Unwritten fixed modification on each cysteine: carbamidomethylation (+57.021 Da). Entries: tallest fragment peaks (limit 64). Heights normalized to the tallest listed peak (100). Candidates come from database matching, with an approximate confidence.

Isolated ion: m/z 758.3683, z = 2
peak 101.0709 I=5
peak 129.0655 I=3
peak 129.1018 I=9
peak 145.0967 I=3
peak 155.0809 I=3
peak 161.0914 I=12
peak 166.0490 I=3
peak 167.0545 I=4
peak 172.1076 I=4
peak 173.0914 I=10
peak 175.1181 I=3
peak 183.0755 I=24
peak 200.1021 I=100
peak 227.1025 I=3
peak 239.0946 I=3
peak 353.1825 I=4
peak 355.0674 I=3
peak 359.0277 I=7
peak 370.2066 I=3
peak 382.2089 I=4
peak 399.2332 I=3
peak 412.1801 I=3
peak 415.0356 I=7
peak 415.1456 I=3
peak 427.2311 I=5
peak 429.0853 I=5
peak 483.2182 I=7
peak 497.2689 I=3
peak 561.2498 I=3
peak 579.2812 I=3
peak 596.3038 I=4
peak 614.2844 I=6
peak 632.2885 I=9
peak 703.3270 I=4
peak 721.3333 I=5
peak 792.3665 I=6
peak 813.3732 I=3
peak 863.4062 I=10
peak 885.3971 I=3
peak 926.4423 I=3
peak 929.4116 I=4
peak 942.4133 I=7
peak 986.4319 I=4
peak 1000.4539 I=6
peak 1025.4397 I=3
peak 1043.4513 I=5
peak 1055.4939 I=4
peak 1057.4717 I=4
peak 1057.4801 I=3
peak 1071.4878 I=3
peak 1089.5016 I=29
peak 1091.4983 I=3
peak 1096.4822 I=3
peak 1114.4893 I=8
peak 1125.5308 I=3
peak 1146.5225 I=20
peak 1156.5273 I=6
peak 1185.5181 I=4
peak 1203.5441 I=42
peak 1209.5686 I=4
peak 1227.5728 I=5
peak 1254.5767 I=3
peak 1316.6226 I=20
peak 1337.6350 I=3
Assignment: AQLGGPEAAKSDETAA
ID confidence: 99%
PTMs: none; Elemental formula: C62H102N18O26; Theoretical neutral mass: 1514.7213 Da; Error: +0.5 ppm; Cleavages seen: 8 of 15; Taxon: Homo sapiens
Peaks accounted for: 200.1021 (b2), 1203.5441 (y13), 1089.5016 (y11), 183.0755 (b2-NH3), 1316.6226 (y14), 1146.5225 (y12), 161.0914 (y2), 173.0914 (internal TA), 863.4062 (y9), 792.3665 (y8), 427.2311 (b5), 721.3333 (y7), 101.0709 (immonium Q), 353.1825 (b4-NH3), 172.1076 (a2), 703.3270 (y7-H2O), 1337.6350 (b14-H2O), 370.2066 (b4), 227.1025 (internal PE), 145.0967 (internal TA-CO), 1071.4878 (y11-H2O), 155.0809 (internal GP), 497.2689 (internal PEAAK), 399.2332 (a5)

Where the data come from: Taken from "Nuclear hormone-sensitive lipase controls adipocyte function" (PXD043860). Source organism: Homo sapiens. The digest was prepared with trypsin. Source instrument: Q Exactive. Fragments with a clear isotope pattern were recalculated as singly charged ions.